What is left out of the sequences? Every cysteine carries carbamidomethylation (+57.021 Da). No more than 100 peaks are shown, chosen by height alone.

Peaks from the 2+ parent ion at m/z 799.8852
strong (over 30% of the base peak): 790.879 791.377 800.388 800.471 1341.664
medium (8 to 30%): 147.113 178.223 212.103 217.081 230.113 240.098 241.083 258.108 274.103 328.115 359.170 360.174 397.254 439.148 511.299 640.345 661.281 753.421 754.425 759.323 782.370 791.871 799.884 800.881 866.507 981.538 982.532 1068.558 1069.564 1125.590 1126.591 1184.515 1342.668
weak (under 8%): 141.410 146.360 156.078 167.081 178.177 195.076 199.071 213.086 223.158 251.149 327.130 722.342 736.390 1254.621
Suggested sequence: QESEGSDLLENHIK
Probability: 99%
Mods: none; Elemental formula: C66H107N19O27; Mass error: -1.6 ppm; Bonds covered: 11 of 13; Source protein: Intermembrane lipid transfer protein VPS13C (VPS13C, Q709C8); Position in protein: 3612-3625; Observed mass: 1597.756 Da; Stretches of unproven order: Q1-E2, H12-I13
Fragment annotation:
m/z 791.377: precursor-NH3++
m/z 790.879: precursor-H2O++
m/z 1341.664: y12
m/z 1126.591: y10 13C
m/z 1125.590: y10
m/z 230.113: a2
m/z 1342.668: y12 13C
m/z 799.884: precursor++
m/z 258.108: b2
m/z 753.421: y6
m/z 640.345: y5
m/z 511.299: y4
m/z 241.083: b2-NH3
m/z 217.081: internal ES
m/z 328.115: b3-NH3
m/z 866.507: y7
m/z 240.098: b2-H2O
m/z 274.103: internal SEG
m/z 397.254: y3
m/z 1068.558: y9
m/z 754.425: y6 13C
m/z 1184.515: b11-H2O
m/z 981.538: y8
m/z 147.113: y1
m/z 1069.564: y9 13C
m/z 661.281: b12-H2O++
m/z 251.149: internal HI
m/z 736.390: y6-NH3
m/z 1254.621: y11
m/z 327.130: b3-H2O
m/z 199.071: internal ES-H2O

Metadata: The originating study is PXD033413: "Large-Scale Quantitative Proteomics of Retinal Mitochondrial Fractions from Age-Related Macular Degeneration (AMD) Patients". The sample derives from Homo sapiens. Experimental condition: material: retinal pigment epithelium, organelle-enriched fraction; clinical group: early AMD (Minnesota Grading System stage 2). The digest was prepared with trypsin. Instrument = Orbitrap Fusion Lumos.